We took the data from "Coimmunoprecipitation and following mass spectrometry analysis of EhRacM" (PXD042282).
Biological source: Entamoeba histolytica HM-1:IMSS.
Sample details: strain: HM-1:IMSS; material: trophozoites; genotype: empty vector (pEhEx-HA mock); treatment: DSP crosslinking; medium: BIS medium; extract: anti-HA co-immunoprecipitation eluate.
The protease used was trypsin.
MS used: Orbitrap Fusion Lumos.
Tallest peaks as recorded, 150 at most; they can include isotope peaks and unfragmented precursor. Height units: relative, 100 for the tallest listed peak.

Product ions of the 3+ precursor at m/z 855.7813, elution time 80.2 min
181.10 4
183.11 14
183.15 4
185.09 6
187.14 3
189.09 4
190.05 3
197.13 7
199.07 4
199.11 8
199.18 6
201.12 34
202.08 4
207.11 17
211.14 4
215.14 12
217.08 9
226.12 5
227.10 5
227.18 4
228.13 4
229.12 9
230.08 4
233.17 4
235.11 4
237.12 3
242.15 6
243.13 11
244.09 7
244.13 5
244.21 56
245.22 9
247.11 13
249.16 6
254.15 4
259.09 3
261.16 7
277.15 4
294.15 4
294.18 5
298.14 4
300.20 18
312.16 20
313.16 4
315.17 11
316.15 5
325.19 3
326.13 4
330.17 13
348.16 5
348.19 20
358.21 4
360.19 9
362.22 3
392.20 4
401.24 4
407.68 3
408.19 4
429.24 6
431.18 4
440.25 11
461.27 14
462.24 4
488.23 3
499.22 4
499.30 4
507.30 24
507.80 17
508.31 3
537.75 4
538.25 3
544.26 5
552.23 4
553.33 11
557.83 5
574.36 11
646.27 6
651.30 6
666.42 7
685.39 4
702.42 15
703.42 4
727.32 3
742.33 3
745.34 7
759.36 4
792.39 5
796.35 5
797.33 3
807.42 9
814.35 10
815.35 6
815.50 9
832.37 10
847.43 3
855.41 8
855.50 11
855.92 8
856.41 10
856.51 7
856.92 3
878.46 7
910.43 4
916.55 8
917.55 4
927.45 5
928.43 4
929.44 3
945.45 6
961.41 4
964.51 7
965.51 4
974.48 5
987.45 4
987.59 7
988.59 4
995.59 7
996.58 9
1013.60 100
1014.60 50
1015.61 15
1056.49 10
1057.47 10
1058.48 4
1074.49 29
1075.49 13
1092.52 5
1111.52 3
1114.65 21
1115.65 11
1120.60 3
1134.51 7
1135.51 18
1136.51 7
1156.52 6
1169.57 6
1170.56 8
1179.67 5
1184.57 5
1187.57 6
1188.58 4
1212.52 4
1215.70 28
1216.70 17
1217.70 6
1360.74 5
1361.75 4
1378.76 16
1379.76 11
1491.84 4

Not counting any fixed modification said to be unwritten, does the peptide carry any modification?
No modification to report.

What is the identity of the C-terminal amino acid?
K = lysine.

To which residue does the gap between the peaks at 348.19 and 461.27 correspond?
The match is leucine or isoleucine (L/I): gap 113.08, residue mass 113.08.

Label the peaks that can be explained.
[(1013.60, "y9"), (1014.60, "y9 13C"), (201.12, "b2"), (1074.49, "b10"), (1215.70, "y11"), (507.30, "y9++"), (1114.65, "y10"), (348.19, "y3"), (312.16, "b3-H2O"), (1216.70, "y11 13C"), (507.80, "y9++ 13C"), (1378.76, "y12"), (1015.61, "y9 13C2"), (702.42, "y6"), (183.11, "b2-H2O"), (461.27, "y4"), (330.17, "b3"), (1075.49, "b10 13C"), (215.14, "internal-TI"), (243.13, "internal-IE"), (1115.65, "y10 13C"), (440.25, "internal-PTIQ"), (1379.76, "y12 13C"), (315.17, "internal-NSI"), (553.33, "internal-PTIQL"), (574.36, "y5"), (814.35, "b8-H2O"), (1056.49, "b10-H2O"), (1057.47, "b10-NH3"), (832.37, "b8"), (229.12, "internal-EV"), (815.50, "y7"), (996.58, "y9-NH3"), (217.08, "internal-SE"), (199.11, "internal-TP"), (1170.56, "b11-NH3"), (916.55, "y8"), (197.13, "internal-TI-H2O"), (745.34, "b7"), (261.16, "y2"), (995.59, "y9-H2O"), (666.42, "internal-PTIQLL"), (1187.57, "b11"), (945.45, "b9"), (429.24, "b4"), (249.16, "internal-IY-CO"), (242.15, "internal-IQ"), (1169.57, "b11-H2O"), (1217.70, "y11 13C2"), (199.18, "internal-LL-CO"), (815.35, "b8-H2O 13C"), (316.15, "internal-SEV"), (557.83, "y10++"), (1360.74, "y12-H2O"), (544.26, "b5"), (244.13, "y2-NH3"), (927.45, "b9-H2O"), (928.43, "b9-NH3"), (1188.58, "b11 13C"), (202.08, "internal-SN"), (313.16, "b3-H2O 13C"), (685.39, "y6-NH3"), (181.10, "internal-TP-H2O"), (1361.75, "y12-H2O 13C"), (401.24, "a4"), (1058.48, "b10-NH3 13C"), (298.14, "internal-SEV-H2O"), (227.18, "internal-LL"), (431.18, "internal-SEVD"), (917.55, "y8 13C"), (277.15, "internal-IY"), (199.07, "internal-SE-H2O"), (1491.84, "y13"), (703.42, "y6 13C"), (189.09, "internal-SE-CO"), (508.31, "y9++ 13C2"), (187.14, "internal-TI-CO"), (727.32, "b7-H2O"), (929.44, "b9-NH3 13C")]

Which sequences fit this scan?
- ISEVDSNSIEIYTTPTIQLLSNK (confidence 99%)

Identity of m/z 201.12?
m/z 201.12 is due to b2, that is, the first 2 residues (IS), charge 1+.

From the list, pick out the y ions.
y2, y3, y4, y5, y6, y7, y8, y9, y10, y11, y12 and y13.